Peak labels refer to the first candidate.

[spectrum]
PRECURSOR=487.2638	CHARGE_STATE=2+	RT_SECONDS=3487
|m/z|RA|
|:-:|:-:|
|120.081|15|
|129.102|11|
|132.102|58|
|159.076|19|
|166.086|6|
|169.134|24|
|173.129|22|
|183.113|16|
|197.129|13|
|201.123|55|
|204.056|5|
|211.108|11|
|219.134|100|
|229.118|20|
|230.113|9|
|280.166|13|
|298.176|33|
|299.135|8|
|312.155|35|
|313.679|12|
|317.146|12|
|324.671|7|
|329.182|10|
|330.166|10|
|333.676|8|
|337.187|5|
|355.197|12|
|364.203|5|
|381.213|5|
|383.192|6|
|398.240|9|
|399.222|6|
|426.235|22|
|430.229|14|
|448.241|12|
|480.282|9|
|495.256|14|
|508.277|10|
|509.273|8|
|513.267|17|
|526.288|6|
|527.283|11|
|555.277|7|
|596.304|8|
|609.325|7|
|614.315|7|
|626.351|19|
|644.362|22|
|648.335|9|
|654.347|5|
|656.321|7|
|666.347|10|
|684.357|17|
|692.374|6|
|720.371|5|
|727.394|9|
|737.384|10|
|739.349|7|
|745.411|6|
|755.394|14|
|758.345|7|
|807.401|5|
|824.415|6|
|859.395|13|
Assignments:
y1	132.102
y2	219.134
y5	448.241
y7	644.362
y8	745.411
b2	229.118
b3	330.166
b5	526.288
b7	684.357
b8	755.394
y4-H2O	329.182
y5-H2O	430.229
y7-H2O	626.351
y8-H2O	727.394
b2-H2O	211.108
b3-H2O	312.155
b5-H2O	508.277
b6-H2O	609.325
b7-H2O	666.347
b8-H2O	737.384
b9-H2O	824.415
a2	201.123
int(TG)	159.076
int(PV-CO)	169.134
int(PV)	197.129
int(TGA)	230.113
int(VTP-H2O)	280.166
int(VTP)	298.176
int(TGAS)	317.146
int(PVTG)	355.197
int(TPVT)	399.222
int(PVTGA)	426.235
int(PVTGAS)	513.267
Putative IDs:
1. EVTPVTGASL: 0.99
Modifications: none | Formula: C42H72N10O16 | Monoisotopic mass: 972.5128 Da | Mass error: +0.3 ppm | Bonds covered: 6 of 9 | Protein match: Double-stranded RNA-specific adenosine deaminase (ADAR, P55265) | Measured neutral mass: 972.513 Da | Stretches of unproven order: E1-V2, P4-V5, T6-G7

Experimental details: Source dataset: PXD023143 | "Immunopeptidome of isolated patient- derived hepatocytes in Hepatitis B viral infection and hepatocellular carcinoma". Sample origin: Homo sapiens. The sample: extract: HLA-I bound peptides (immunoprecipitation). Measurement was carried out with no protease digestion. Spectra were recorded on Orbitrap Fusion Lumos using HCD fragmentation.